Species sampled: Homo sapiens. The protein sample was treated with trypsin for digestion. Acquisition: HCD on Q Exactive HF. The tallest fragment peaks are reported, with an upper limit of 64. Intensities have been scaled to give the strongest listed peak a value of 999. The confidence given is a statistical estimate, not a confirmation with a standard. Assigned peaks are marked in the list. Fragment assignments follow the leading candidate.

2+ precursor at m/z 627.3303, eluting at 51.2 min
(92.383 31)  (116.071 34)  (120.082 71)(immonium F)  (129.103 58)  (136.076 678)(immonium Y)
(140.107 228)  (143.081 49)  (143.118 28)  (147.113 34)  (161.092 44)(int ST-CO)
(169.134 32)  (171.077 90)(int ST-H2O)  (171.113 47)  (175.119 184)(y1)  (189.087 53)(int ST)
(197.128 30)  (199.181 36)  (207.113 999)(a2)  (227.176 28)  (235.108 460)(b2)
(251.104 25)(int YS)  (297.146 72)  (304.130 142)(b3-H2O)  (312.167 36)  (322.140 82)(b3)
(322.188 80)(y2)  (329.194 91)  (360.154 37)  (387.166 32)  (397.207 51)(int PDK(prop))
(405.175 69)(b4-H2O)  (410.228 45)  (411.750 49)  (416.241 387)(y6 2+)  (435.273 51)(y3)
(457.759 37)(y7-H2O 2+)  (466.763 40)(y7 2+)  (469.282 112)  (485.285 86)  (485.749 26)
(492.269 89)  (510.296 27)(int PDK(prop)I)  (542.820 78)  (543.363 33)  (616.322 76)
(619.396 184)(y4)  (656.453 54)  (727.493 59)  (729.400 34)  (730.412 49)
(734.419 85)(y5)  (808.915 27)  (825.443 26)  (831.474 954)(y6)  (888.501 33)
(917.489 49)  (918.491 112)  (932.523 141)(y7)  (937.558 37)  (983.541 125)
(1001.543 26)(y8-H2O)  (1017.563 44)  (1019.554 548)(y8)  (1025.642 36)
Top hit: AYSTPDK(prop)IFR
Assignment confidence: 90%
Modified residues: propionylation on K7
Chemical formula: C58H88N14O17
Error: +0.7 ppm
Bonds covered: 8 of 9
Protein's organism: Homo sapiens
Neutral mass: 1252.646 Da
Stretches of unproven order: A1-Y2